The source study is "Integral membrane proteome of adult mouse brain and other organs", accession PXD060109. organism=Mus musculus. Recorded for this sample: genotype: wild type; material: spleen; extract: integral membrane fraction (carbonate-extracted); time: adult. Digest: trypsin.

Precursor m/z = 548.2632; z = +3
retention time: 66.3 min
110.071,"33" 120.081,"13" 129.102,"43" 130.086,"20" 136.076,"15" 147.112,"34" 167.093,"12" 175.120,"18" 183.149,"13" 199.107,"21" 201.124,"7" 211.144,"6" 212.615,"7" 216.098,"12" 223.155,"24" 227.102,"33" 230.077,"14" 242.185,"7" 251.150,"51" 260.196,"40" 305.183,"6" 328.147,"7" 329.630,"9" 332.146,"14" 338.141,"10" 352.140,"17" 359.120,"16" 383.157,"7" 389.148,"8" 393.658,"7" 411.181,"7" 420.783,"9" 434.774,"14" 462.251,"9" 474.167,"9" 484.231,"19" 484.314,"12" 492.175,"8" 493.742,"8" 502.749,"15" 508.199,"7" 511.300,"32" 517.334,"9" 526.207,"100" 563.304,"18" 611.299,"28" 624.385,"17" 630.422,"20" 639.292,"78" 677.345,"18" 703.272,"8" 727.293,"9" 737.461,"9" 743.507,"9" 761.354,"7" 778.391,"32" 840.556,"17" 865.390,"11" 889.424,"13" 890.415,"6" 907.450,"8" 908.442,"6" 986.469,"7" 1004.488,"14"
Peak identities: 110.071 is Imm-H | 129.102 is y1-H2O | 130.086 is y1-NH3 | 147.112 is y1 | 183.149 is internal LP-CO | 199.107 is internal PE-CO | 211.144 is internal LP | 216.098 is internal TN | 223.155 is a2 | 227.102 is internal PE | 242.185 is y2-H2O | 251.150 is b2 | 260.196 is y2 | 328.147 is internal PET | 389.148 is internal LC(cam)D | 411.181 is b3 | 462.251 is y4 | 493.742 is y9-H2O²⁺ | 502.749 is y9²⁺ | 508.199 is b4-H2O | 526.207 is b4 | 563.304 is y5 | 611.299 is a5 | 639.292 is b5 | 677.345 is y6 | 778.391 is y7 | 865.390 is b7 | 889.424 is y8-H2O | 890.415 is y8-NH3 | 986.469 is y9-H2O | 1004.488 is y9
Proposed peptide: HLC(cam)DLPETNTSDLK
Match confidence: 0.99
Other possibilities: none
Modified residues: carbamidomethylation on C3
Elemental formula: C68H111N19O26S
Calculated monoisotopic mass: 1641.7668 Da
Intensity explained: 65%
Source protein: ATP-binding cassette sub-family G member 3 (Abcg3, Q99P81)
Taxon: Mus musculus
Residues whose order the peaks leave open: H1-L2, P6-E7, S11-D12